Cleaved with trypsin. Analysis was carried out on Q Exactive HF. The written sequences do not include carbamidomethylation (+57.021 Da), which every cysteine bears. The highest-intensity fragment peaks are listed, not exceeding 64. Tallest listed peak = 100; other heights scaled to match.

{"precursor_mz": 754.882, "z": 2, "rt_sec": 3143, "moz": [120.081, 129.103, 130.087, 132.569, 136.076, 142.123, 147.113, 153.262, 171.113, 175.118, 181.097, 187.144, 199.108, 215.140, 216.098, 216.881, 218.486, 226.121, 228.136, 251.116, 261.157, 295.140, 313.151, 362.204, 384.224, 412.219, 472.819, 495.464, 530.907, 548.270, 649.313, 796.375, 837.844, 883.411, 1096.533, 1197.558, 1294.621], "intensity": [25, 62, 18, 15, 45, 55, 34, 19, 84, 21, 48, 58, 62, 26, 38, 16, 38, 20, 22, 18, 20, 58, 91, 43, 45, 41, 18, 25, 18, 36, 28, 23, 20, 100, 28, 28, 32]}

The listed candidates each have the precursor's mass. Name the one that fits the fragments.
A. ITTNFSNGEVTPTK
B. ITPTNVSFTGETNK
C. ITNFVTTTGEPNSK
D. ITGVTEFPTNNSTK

Answer: B

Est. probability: 0.99
Fragment ions: imm(F) (120.081); y1-18 (129.103); y1-17 (130.087); y1 (147.113); a2 (187.144); b2 (215.140); y2 (261.157); internal PTN-18 (295.140); internal PTN (313.151); y3 (362.204); internal PTNV (412.219); y5 (548.270); y6 (649.313); y7 (796.375); y8 (883.411); y10 (1096.533); y11 (1197.558); y12 (1294.621)